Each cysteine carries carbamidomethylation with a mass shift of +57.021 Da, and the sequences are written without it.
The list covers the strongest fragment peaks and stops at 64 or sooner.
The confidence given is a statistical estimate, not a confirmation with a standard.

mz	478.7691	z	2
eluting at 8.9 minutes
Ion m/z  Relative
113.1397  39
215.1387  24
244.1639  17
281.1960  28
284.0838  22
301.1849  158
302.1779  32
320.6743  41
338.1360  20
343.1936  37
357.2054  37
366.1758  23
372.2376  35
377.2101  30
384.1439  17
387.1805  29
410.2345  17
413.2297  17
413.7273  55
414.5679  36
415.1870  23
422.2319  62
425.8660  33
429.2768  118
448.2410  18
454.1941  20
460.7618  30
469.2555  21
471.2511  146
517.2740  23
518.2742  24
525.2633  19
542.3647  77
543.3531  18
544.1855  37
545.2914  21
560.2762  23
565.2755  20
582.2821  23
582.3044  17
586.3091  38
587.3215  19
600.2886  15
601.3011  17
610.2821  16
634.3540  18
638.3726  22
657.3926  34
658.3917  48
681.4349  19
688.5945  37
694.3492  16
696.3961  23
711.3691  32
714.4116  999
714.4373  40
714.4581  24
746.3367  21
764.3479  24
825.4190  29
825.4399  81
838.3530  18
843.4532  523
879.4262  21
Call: LEGDLKGPK
Assignment confidence: 50%
Other candidates: IEGDLKGPK 50%
Mass alone cannot separate the I and L versions.
Precursor neutral mass: 955.524 Da
Peak identities for the leading candidate:
y7 714.4116
y8 843.4532
y3 301.1849
y4 429.2768
y8-H2O 825.4399
y5 542.3647
y8²⁺ 422.2319
y6 657.3926
a2 215.1387
b4 415.1870
y7-H2O 696.3961
y8-H2O²⁺ 413.2297
y2 244.1639

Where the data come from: Biological source: Homo sapiens. Experimental condition: strain: HIEC-6; treatment: anti-Golm1 (GP73) antibody pull-down; extract: immunoprecipitation. Peptides were generated by digestion with trypsin. Instrument for these spectra: Bruker Daltonics timsTOF series.